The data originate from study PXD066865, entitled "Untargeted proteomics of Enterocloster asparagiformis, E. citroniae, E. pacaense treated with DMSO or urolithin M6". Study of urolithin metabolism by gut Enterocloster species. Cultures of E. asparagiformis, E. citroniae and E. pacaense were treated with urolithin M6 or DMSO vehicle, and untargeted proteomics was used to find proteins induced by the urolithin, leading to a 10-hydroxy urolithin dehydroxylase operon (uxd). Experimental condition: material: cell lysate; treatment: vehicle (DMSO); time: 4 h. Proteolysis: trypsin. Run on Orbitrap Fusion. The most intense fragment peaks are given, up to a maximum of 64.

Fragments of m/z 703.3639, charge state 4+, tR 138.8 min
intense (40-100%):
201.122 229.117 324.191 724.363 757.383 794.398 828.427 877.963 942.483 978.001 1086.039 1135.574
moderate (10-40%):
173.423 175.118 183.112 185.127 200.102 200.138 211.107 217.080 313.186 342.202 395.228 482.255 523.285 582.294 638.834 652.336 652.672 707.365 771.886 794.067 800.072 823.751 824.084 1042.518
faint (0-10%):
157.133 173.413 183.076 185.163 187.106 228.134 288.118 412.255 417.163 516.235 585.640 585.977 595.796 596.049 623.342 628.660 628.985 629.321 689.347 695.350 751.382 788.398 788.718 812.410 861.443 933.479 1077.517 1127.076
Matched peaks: y1 at 175.118, y8++ at 482.255, y10++ at 582.294, y11++ at 638.834, y12++ at 707.365, y13++ at 771.886, y14++ at 828.427, y15++ at 877.963, y15+++ at 585.640, y16++ at 942.483, y16+++ at 628.660, y17++ at 978.001, y17+++ at 652.336, y18++ at 1042.518, y18+++ at 695.350, y19++ at 1086.039, y19+++ at 724.363, y20++ at 1135.574, y20+++ at 757.383, y21+++ at 800.072, y22+++ at 823.751, y23+++ at 861.443, b2 at 229.117, b3 at 342.202, y16-H2O++ at 933.479, y19-NH3++ at 1077.517, b2-H2O at 211.107, b3-H2O at 324.191, b4-H2O at 395.228, b5-H2O at 523.285, b6-NH3 at 623.342, a2 at 201.122, internal-LA-CO at 157.133, internal-LA at 185.127, internal-VS at 187.106, internal-AQ at 200.102, internal-QV-CO at 200.138, internal-SE at 217.080, internal-QV at 228.134, internal-SEA at 288.118, internal-LAQ at 313.186, internal-VLAQ at 412.255, internal-SEAE at 417.163, y15+++ isotope at 585.977, y17+++ isotope at 652.672, y22+++ isotope at 824.084
Shortlist:
* EVLAQVSEAEVLEHIAEIREFAGDR [99%]
Mods: none | Chemical formula: C122H196N34O42 | Precursor error: +0.7 ppm | Share of listed intensity explained: 83% | Protein match: GHMP kinase, N-terminal domain protein (CLOSTASPAR_02360, C0CZD3) | Residues: 275-299 | Species: [Clostridium] asparagiforme | Measured neutral mass: 2809.426 Da | Stretches of unproven order: E1-V2, A16-E17, I18-D24